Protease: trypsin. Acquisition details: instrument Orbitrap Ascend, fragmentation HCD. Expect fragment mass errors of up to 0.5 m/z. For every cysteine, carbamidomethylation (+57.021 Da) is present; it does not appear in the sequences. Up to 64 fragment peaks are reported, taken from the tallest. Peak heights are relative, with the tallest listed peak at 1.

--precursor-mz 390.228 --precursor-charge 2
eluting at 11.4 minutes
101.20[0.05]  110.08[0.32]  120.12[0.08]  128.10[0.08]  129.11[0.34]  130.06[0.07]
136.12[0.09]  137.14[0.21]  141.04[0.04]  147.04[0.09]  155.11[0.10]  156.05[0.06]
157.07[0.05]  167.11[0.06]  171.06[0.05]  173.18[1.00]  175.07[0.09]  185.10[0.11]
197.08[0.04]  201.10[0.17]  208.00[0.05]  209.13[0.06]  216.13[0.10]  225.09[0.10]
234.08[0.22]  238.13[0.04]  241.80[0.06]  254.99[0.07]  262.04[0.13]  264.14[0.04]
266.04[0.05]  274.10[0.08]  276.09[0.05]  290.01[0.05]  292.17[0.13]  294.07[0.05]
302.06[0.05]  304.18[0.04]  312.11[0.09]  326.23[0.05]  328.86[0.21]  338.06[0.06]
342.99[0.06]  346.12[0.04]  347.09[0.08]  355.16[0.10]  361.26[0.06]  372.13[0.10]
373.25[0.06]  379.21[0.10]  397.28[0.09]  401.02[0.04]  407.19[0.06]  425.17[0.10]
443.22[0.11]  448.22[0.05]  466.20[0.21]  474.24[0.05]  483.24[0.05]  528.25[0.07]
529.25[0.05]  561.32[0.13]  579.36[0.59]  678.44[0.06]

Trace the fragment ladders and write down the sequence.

The precursor m/z of 390.228 at charge 2+ translates to a neutral mass of 778.441 Da.

y series, C-terminal residue first, counted from water plus a proton (19.018):
y? 155.11: +136.09 = a gap that this step does not resolve
y? 292.17: +137.06 = H
y? 379.21: +87.04 = S
y? 466.20: +86.99 = S
y? 579.36: +113.16 = L/I
y? 678.44: +99.08 = V
The whole peptide (MH+) lies 101.01 above the last y ion, matching T

Together the steps give TVLSSH<gap 136.09>, with each open stretch written as its mass. Any L could be I.

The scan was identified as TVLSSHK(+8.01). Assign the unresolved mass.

K(+8.01) accounts for the 136.09 gap (calc. 136.109).
Whole peptide: calculated 778.443 Da, measured 778.441.

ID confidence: 99%
Peak assignments: 173.18 (a2), 579.36 (y5), 110.08 (immonium H), 137.14 (y1-H2O), 466.20 (y4), 201.10 (b2), 292.17 (y2), 561.32 (y5-H2O), 155.11 (y1), 379.21 (y3), 274.10 (y2-H2O), 361.26 (y3-H2O), 678.44 (y6), 448.22 (y4-H2O)